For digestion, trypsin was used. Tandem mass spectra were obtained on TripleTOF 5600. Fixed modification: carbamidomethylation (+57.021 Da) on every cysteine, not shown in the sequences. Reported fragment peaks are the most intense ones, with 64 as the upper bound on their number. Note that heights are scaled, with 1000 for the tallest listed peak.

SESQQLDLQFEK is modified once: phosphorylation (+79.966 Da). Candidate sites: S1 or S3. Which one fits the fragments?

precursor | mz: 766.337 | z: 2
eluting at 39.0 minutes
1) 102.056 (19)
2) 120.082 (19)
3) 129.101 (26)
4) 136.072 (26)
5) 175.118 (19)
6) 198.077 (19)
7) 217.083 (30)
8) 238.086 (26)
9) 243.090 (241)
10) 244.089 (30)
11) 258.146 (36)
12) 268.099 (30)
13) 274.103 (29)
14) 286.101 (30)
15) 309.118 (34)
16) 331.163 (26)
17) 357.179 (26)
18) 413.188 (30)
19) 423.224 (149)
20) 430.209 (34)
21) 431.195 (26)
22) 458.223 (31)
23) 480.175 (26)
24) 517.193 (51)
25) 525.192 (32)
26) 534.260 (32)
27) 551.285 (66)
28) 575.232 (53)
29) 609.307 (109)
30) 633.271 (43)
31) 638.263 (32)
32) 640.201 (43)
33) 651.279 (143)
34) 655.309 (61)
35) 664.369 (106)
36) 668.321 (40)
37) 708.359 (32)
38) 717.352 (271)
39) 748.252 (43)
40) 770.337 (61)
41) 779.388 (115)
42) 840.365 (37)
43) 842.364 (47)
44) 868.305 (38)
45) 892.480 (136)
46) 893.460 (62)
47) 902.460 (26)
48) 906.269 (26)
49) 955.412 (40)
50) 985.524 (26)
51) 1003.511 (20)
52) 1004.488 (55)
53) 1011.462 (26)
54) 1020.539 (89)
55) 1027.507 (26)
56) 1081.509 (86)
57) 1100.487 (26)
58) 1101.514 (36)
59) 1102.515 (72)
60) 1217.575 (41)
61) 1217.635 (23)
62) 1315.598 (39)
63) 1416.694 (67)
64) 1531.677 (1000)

Agreement with b2 at 217.083 and y10 at 1315.598 is found for S3 but not for S1. S3 bears the modification, and the peptide is SES(+79.97)QQLDLQFEK.

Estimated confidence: confident, 99%
Matched peaks:
- y3, 423.22
- y4, 551.29
- y5, 664.37
- y6, 779.39
- y7, 892.48
- y8, 1020.54
- y10, 1315.60
- b2, 217.08
- b5, 640.20
- b7, 868.31
- y1-H2O, 129.10
- y2-H2O, 258.15
- y4-NH3, 534.26
- y8-NH3, 1003.51
- y10-H3PO4^2, 609.31
- b3-H3PO4, 286.10
- b6-H3PO4, 655.31
- b7-H3PO4, 770.34
- prec-H3PO4^2, 717.35
- prec, 1531.68
- internal QLD, 357.18
- E immonium, 102.06
- F immonium, 120.08